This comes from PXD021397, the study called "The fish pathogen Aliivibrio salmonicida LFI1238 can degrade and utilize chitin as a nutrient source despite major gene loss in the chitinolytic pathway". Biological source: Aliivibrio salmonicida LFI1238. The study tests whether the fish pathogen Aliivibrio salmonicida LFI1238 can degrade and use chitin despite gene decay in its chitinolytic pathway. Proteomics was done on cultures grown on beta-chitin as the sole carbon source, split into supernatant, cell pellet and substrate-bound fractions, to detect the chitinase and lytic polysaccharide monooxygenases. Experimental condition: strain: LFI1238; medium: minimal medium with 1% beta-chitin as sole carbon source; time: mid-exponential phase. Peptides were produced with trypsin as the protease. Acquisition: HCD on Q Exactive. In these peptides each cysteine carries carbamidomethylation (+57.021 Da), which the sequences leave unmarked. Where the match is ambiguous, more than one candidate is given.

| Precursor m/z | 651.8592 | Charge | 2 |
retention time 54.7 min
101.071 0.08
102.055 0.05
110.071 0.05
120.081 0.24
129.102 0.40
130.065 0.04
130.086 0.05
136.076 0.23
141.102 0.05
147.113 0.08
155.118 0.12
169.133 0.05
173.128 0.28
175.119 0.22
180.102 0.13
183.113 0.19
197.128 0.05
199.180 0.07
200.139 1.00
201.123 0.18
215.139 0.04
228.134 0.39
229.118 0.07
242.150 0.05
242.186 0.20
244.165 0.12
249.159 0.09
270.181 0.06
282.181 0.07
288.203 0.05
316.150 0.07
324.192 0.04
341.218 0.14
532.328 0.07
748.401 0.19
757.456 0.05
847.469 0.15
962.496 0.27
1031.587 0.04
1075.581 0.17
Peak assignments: 175.12 -> y1, 288.20 -> y2, 532.33 -> y4, 748.40 -> y6, 847.47 -> y7, 962.50 -> y8, 1075.58 -> y9, 228.13 -> b2, 341.22 -> b3, 324.19 -> b3-NH3, 200.14 -> a2, 201.12 -> LD-CO internal, 229.12 -> LD internal, 316.15 -> VSE internal, 102.06 -> E immonium
Potential peptides:
1. NLLDVSELMIR [high]
Molecular formula: C56H99N15O18S
Monoisotopic mass: 1301.7013 Da
Matched intensity: 52%
Backbone bonds with an ion: 7 of 10
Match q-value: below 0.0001
Observed mass: 1301.704 Da
Stretches of unproven order: N1-L2, S6-E7, L8-M9